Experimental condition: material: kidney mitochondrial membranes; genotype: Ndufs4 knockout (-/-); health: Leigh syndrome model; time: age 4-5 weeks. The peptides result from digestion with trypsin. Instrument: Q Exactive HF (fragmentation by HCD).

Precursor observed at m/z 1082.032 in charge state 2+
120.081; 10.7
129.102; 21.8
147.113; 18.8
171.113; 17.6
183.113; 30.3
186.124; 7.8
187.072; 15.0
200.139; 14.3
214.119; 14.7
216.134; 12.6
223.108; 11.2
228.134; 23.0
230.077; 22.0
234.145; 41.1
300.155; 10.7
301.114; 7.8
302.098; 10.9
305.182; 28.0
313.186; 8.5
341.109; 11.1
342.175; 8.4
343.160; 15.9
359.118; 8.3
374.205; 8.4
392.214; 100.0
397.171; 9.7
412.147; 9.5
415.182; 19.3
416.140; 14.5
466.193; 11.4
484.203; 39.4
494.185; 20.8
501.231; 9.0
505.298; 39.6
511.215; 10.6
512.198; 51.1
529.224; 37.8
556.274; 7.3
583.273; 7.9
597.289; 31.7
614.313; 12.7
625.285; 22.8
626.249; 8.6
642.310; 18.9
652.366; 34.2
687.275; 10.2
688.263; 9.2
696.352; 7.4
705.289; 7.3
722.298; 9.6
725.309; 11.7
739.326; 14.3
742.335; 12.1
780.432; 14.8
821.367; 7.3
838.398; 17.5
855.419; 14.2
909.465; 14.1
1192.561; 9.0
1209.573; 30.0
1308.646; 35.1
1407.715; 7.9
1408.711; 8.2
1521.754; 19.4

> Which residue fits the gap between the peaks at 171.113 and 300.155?
gap=129.042; residue=glutamate (E); residue mass=129.043

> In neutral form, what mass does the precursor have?
It comes to 2162.049 Da, via (m/z − 1.00728) × 2.

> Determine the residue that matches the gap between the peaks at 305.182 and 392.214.
A gap of 87.032 fits serine (S), residue mass 87.032.

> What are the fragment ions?
- 147.113: y1 +K
- 234.145: y2 +S
- 305.182: y3 +A
- 392.214: y4 +S
- 505.298: y5 +I
- 652.366: y6 +F
- 780.432: y7 +Q
- 909.465: y8 +E
- 1209.573: y11 +EGN
- 1308.646: y12 +V
- 1407.715: y13 +V
- 1521.754: y14 +N
- 171.113: b2 +LG
- 300.155: b3 +E
- 415.182: b4 +D
- 529.224: b5 +N
- 642.310: b6 +I
- 855.419: b8 +NV
- 129.102: y1-H2O
- 216.134: y2-H2O
- 374.205: y4-H2O
- 397.171: b4-H2O
- 511.215: b5-H2O
- 512.198: b5-NH3
- 625.285: b6-NH3
- 739.326: b7-NH3
- 838.398: b8-NH3
- 501.231: a5
- 614.313: a6
- 186.124: internal NV-CO
- 187.072: internal GE
- 200.139: internal NI-CO
- 214.119: internal NV
- 228.134: internal NI
- 230.077: internal DN
- 301.114: internal EGN
- 302.098: internal GED
- 313.186: internal NVV
- 341.109: internal EDN-H2O
- 342.175: internal NIN
- 343.160: internal DNI
- 359.118: internal EDN
- 416.140: internal GEDN
- 120.081: F immonium
- 1408.711: y13 iso1

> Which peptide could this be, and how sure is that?
LGEDNINVVEGNEQFISASK, probability 99%

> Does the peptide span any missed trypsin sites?
Missed sites: 0.

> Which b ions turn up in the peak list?
b2, b3, b4, b5, b6 and b8.

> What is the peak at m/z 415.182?
Assignment for m/z 415.182: b4, i.e. the first 4 residues (LGED), charge 1+.